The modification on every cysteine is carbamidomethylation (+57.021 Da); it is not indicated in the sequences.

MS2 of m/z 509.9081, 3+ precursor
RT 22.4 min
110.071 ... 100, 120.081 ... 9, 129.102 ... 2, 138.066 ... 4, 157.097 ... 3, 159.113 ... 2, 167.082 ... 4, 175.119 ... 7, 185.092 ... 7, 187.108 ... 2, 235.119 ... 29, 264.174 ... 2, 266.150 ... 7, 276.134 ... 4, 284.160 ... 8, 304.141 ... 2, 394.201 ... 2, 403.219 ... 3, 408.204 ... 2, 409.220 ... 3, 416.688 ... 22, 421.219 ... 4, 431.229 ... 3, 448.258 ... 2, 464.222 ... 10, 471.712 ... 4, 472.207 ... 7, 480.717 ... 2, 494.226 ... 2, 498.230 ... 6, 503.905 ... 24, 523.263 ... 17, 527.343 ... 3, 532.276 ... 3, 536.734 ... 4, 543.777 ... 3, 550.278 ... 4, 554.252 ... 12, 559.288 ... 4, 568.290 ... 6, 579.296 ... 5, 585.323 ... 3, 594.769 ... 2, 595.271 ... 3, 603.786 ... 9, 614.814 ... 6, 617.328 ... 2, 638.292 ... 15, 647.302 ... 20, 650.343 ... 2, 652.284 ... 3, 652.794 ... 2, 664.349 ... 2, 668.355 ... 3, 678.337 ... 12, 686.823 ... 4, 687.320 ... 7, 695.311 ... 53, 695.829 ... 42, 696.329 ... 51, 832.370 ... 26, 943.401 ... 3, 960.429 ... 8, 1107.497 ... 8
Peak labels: 110.07: immonium H | 695.31: y6 | 696.33: y12^2 iso1 | 695.83: y12^2 | 235.12: b2 | 832.37: y7 | 503.91: precursor-H2O^3 | 416.69: y7^2 | 647.30: y11^2 | 523.26: y4 | 638.29: y5 | 678.34: b6-H2O | 554.25: y9^2 | 464.22: y12^3 | 120.08: immonium F | 603.79: y10^2 | 1107.50: y9 | 284.16: int. PSV | 960.43: y8 | 687.32: y12-NH3^2 | 175.12: y1 | 185.09: int. PS | 266.15: int. PSV-H2O | 472.21: y8-NH3^2 | 568.29: b5 | 167.08: int. PS-H2O | 276.13: int. FQ | 550.28: b5-H2O | 471.71: y8-H2O^2 | 686.82: y12-H2O^2 | 421.22: b4 | 559.29: int. PSVFQ | 943.40: y8-NH3 | 431.23: int. PSVF | 409.22: y3 | 595.27: y10-NH3^2 | 157.10: int. PS-CO | 408.20: b7-H2O^2 | 159.11: int. SV-CO | 187.11: int. SV | 480.72: y8^2 | 494.23: b9-H2O^2 | 594.77: b11-H2O^2 | 304.14: b3-H2O
First choice: HPSVFQHGDNSFR (high, 99%)
Elemental formula: C67H94N22O20 | Calculated monoisotopic mass: 1526.7015 Da | Precursor error: +0.7 ppm | Matched intensity: 90% | Backbone bonds with an ion: 11 of 12 | Neutral mass: 1526.702 Da

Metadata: The fragments were produced by HCD. Material: synthetic peptides.